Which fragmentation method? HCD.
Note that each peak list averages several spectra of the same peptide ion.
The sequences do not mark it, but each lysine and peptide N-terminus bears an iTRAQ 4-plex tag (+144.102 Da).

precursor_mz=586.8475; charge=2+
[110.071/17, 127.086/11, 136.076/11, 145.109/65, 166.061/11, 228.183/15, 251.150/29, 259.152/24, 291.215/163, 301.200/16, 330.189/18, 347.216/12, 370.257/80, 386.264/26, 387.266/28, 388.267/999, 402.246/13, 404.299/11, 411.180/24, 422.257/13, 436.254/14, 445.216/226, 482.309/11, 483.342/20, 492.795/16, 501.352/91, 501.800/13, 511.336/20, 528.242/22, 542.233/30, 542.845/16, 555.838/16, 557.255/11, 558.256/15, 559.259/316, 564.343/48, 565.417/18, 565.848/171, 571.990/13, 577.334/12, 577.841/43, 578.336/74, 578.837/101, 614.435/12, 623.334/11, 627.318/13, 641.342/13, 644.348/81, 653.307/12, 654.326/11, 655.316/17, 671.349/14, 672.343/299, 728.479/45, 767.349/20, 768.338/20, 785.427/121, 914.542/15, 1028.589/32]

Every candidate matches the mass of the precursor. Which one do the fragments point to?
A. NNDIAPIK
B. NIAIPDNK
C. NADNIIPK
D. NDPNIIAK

Option C, NADNIIPK.

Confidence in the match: high, 99%
Ions assigned: 291.22 y1 | 388.27 y2 | 501.35 y3 | 614.44 y4 | 728.48 y5 | 422.26 y6^2+ | 914.54 y7 | 259.15 b1 | 330.19 b2 | 445.22 b3 | 559.26 b4 | 672.34 b5 | 785.43 b6 | 370.26 y2-18 | 483.34 y3-18 | 542.23 b4-17 | 654.33 b5-18 | 655.32 b5-17 | 644.35 a5 | 577.84 prec-18^2+ | 578.34 prec-17^2+ | 145.11 intact tag | 578.84 prec-17^2+ 13C